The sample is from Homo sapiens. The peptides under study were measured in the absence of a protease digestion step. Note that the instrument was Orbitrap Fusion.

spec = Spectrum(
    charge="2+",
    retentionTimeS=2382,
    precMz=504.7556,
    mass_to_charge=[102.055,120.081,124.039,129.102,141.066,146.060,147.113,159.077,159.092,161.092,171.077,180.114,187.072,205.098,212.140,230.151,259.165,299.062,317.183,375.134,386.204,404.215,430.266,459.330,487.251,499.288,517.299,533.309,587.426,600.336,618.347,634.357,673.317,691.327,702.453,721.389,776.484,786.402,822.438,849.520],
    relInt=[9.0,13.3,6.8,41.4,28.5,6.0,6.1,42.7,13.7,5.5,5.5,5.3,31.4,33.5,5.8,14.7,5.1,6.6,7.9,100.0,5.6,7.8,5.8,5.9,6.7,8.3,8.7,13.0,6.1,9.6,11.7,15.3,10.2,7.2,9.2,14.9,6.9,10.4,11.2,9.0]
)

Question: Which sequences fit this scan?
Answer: GETSTKSLW
Probability: 99%

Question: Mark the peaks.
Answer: 159.077 is a2; 205.098 is y1; 187.072 is b2; 634.357 is y5; 721.389 is y6; 159.092 is imm W; 533.309 is y4; 822.438 is y7; 786.402 is b8-H2O; 673.317 is b7-H2O; 102.055 is imm E; 317.183 is STK internal; 404.215 is STKS internal; 691.327 is b7; 430.266 is TKSL internal
Probably co-isolated: ASFDKAKLK [z=2] - 147.113 is y1; 459.330 is y4; 587.426 is y5; 702.453 is y6; 849.520 is y7